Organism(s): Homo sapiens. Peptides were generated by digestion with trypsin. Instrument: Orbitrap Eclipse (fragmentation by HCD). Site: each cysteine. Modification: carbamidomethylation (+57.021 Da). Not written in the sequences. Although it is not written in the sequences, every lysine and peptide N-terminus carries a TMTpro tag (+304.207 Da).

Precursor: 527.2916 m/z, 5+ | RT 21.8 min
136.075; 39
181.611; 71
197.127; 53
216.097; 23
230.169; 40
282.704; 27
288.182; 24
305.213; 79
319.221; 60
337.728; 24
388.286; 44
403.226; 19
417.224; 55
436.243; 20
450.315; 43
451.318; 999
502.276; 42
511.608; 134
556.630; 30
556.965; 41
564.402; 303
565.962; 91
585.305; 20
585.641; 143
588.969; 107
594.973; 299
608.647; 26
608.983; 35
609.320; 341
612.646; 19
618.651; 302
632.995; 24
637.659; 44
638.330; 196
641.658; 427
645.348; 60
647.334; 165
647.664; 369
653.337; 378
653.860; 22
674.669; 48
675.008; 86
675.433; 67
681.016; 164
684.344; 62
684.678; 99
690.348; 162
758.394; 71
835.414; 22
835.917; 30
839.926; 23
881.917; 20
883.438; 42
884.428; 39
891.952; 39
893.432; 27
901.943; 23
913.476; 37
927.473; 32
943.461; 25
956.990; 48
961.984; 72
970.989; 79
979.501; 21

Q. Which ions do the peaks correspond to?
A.
mz,ion
451.318,y1
564.402,y2
282.704,y2^2
288.182,b2^2
417.224,b4^2
502.276,b6^2
653.860,b8^2
436.243,b8^3
511.608,b10^3
565.962,b11^3
891.952,b12^2
594.973,b12^3
927.473,b13^2
618.651,b13^3
970.989,b14^2
647.664,b14^3
690.348,b15^3
675.433,y3-17
645.348,b8-17^2
758.394,b10-17^2
839.926,b11-17^2
883.438,b12-17^2
961.984,b14-18^2
216.097,internal SQ
136.075,imm Y
305.213,intact tag

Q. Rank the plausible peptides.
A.
#1 NREELGFRPEYSASQLK: 99%

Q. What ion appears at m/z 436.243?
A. That peak, m/z 436.243, is b8^3: the first 8 residues (NREELGFR), charge 3+.

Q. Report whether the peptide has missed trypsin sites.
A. 1: after R2.

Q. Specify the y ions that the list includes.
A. y1 and y2.

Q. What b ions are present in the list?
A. b2, b4, b6, b8, b10, b11, b12, b13, b14 and b15.